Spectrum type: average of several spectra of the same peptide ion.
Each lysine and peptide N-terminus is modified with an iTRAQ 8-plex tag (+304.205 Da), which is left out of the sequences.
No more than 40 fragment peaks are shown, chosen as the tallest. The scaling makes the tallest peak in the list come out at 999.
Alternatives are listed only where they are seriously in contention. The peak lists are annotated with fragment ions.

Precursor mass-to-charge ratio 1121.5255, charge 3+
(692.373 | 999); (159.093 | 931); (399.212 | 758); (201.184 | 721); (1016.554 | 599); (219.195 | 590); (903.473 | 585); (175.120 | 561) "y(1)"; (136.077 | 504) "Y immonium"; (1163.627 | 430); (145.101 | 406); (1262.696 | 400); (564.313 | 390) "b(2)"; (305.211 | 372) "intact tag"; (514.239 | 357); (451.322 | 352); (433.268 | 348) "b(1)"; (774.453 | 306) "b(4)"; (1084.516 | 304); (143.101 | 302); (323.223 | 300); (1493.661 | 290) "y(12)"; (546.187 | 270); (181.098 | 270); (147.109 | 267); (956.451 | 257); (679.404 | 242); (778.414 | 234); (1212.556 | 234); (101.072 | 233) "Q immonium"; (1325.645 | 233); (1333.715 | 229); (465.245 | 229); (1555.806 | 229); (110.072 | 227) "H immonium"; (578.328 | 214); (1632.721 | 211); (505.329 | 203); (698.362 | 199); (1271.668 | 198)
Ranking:
* QMPIIGYTPETNGYPYNMMLGDEHMR 0.60

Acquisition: The sample was obtained from Escherichia coli. MS/MS fragmentation: HCD.